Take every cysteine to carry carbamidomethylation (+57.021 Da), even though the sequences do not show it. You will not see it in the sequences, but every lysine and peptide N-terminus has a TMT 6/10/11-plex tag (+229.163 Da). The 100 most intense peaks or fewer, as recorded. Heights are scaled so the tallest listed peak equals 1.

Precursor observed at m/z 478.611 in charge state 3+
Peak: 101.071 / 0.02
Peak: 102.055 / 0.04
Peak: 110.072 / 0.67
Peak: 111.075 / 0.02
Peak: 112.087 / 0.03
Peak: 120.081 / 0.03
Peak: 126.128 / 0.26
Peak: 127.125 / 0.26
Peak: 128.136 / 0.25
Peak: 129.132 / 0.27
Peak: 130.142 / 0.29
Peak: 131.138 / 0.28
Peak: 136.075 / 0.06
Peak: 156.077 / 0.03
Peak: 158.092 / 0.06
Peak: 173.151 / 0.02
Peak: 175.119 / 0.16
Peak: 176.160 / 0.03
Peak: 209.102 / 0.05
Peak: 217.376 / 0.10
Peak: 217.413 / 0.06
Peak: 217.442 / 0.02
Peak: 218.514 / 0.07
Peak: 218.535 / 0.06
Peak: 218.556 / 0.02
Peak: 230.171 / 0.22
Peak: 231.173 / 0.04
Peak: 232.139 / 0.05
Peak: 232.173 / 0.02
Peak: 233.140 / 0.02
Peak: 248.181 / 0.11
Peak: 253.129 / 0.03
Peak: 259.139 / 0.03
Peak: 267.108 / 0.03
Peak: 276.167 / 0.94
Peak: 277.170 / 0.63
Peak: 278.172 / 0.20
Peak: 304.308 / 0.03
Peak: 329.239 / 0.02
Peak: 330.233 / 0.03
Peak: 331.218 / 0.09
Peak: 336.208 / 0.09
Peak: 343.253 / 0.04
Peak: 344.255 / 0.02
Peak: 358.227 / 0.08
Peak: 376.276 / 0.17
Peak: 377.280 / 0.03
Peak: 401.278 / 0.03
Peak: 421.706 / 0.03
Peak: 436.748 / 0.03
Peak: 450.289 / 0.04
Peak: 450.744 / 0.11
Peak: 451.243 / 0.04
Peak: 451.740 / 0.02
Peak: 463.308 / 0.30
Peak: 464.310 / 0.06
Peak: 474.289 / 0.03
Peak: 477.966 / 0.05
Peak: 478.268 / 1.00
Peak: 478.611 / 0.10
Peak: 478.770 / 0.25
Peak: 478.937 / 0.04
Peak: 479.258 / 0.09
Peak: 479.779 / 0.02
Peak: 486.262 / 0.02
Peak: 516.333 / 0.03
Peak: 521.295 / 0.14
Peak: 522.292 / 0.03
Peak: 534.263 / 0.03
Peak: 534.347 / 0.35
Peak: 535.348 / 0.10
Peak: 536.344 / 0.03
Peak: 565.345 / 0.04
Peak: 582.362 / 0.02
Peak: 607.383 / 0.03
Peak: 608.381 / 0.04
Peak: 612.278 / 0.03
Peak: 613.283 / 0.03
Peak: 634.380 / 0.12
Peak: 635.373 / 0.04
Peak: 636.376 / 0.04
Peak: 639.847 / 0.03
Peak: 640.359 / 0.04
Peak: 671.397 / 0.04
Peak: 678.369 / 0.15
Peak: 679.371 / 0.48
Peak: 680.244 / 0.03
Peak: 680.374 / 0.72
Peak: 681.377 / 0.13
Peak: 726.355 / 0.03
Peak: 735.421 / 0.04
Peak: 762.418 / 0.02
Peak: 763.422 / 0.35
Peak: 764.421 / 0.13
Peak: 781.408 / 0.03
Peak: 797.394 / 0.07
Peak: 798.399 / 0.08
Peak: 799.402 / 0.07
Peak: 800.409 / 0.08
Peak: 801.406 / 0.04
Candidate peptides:
1. QYLEHASK, secure
Cleavages seen: 7 of 7
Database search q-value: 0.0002
From protein: Trafficking protein particle complex subunit 6B (Trappc6b, D3ZES2)
Residues: 110-117
Organism: Rattus norvegicus
Order not fixed by the main ion series: none
Peak labels:
mz,ion
110.072,Imm-H
763.422,b4
534.347,y3
463.308,y2
130.142,tag reporter
131.138,tag reporter
129.132,tag reporter
126.128,tag reporter
127.125,tag reporter
128.136,tag reporter
230.171,whole tag
376.276,y1
521.295,b2
764.421,b4 M+1
634.380,b3
450.744,b5(2+)
535.348,y3 M+1
478.611,prec(3+)
336.208,y4(2+)
358.227,b1
136.075,Imm-Y
464.310,y2 M+1
231.173,whole tag M+1
451.243,b5(2+) M+1
671.397,y4
102.055,Imm-E
330.233,a1
516.333,y3-H2O
377.280,y1 M+1
486.262,b6(2+)
111.075,Imm-H M+1
451.740,b5(2+) M+2
101.071,Imm-Q

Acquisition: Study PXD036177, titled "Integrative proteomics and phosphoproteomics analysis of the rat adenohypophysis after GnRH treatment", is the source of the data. The sample was taken from Rattus norvegicus. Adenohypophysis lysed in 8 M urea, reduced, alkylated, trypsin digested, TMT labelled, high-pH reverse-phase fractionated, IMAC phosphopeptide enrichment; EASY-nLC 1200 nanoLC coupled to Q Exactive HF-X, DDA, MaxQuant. Sample conditions: material: adenohypophysis; multiplexed conditions: negative control and GnRH (gonadorelin) treated. Protease: trypsin. Fragmentation mode: HCD.